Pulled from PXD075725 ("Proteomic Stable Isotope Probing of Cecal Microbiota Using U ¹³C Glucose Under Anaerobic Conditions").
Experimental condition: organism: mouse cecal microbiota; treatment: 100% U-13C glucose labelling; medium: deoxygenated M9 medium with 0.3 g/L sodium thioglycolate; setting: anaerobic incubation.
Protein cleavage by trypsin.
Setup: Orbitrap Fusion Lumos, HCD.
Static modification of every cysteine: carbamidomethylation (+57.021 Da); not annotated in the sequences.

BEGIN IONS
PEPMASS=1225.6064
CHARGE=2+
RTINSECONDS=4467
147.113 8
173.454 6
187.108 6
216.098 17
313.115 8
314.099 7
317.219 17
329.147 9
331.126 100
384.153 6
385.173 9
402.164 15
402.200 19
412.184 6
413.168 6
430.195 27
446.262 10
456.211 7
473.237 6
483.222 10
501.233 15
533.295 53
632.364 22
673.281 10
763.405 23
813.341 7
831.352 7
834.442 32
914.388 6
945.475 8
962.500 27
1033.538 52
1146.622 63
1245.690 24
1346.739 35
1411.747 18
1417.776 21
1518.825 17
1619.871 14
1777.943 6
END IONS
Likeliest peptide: TNDVAGDGTTTATVLAQAMVSEGIK
Probability: 99%
Modified residues: none; Formula: C101H172N28O40S; Calculated monoisotopic mass: 2449.2006 Da; Bond coverage: 20 of 24; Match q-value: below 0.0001; Neutral mass: 2449.198 Da; Order not fixed by the main ion series: T1-N2, G6-D7, G8-T9, G23-I24
Explained peaks: y1 147.113, y3 317.219, y4 446.262, y5 533.295, y6 632.364, y7 763.405, y8 834.442, y9 962.500, y10 1033.538, y11 1146.622, y12 1245.690, y13 1346.739, y14 1417.776, y15 1518.825, y16 1619.871, y18 1777.943, b2 216.098, b3 331.126, b4 430.195, b5 501.233, b7 673.281, b9 831.352, y9-NH3 945.475, b3-H2O 313.115, b3-NH3 314.099, b4-H2O 412.184, b4-NH3 413.168, b5-H2O 483.222, b9-H2O 813.341, b10-H2O 914.388, a4 402.200, a5 473.237, internal-VS 187.108, internal-NDV 329.147